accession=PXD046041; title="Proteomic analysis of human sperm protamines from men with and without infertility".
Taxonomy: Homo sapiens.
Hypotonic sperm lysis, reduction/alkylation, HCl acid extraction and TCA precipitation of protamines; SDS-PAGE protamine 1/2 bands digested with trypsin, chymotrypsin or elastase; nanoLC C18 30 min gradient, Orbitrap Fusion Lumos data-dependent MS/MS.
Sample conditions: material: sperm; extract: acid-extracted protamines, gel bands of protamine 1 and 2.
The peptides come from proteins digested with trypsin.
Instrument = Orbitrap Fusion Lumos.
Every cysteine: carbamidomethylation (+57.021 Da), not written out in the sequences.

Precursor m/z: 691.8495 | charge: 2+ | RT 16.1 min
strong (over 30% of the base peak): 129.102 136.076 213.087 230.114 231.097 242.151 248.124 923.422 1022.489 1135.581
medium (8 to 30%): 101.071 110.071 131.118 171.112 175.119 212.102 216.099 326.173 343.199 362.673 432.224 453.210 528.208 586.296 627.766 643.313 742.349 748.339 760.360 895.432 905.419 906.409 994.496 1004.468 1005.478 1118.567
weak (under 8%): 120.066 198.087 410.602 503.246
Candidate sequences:
* KQGGSQSSYVLQT, almost certain
PTMs: none
Elemental formula: C58H95N17O22
Calculated monoisotopic mass: 1381.6838 Da
Mass error: +0.5 ppm
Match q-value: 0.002
Taxon: Homo sapiens
Measured neutral mass: 1381.684 Da
Cleavage: one end was not made by the enzyme
Residues whose order the peaks leave open: K1-Q6
Fragment annotation: y1 at 120.066; y2 at 248.124; b6 at 586.296; b8 at 760.360; b9 at 923.422; b10 at 1022.489; b11 at 1135.581; y2-18 at 230.114; y2-17 at 231.097; y3-18 at 343.199; y9-18 at 994.496; b8-18 at 742.349; b9-18 at 905.419; b9-18^2 at 453.210; a9 at 895.432; internal SQ-18 at 198.087; internal SQ at 216.099; internal LQ at 242.151; immonium Q at 101.071; immonium Y at 136.076